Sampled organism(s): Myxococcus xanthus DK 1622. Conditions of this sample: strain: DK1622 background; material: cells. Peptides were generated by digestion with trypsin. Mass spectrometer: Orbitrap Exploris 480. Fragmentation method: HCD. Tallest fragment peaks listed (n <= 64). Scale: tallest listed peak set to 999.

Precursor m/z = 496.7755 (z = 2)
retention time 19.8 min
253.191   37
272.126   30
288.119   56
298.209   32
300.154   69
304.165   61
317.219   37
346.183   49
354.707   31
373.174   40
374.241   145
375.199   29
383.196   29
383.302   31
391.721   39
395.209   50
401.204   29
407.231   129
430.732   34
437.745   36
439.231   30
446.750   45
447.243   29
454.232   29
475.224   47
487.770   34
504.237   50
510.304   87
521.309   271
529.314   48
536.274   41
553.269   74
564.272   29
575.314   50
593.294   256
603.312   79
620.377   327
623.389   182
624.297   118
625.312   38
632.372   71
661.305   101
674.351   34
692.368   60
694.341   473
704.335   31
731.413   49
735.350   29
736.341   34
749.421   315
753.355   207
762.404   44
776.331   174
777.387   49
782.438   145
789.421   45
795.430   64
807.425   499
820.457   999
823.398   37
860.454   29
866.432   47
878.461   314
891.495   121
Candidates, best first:
- TAAEVFGVAK (99%)
Modified residues: none | Chemical formula: C45H73N11O14 | Theoretical neutral mass: 991.5338 Da | Explained intensity: 37% | Bonds covered: 7 of 9 | Protein match: DNA polymerase I (polA, Q1D7R1) | Position in protein: 717-726 | Organism: Myxococcus xanthus | Observed mass: 991.536 Da | Order not shown by the fragments: V8-K10
Marked peaks: 272.126 = int AAE, 300.154 = int AEV, 304.165 = int VFG, 317.219 = y(3), 373.174 = b(4), 374.241 = y(4), 454.232 = b(5)-H2O, 487.770 = precursor-H2O++, 521.309 = y(5), 620.377 = y(6), 731.413 = y(7)-H2O, 749.421 = y(7), 820.457 = y(8), 891.495 = y(9)
Probable second peptide in the scan: AGKGPVLLEANTYR, 3+, precursor 496.94. Ions: 439.231 = y(3), 510.304 = b(6), 623.389 = b(7), 753.355 = y(6), 866.432 = y(7)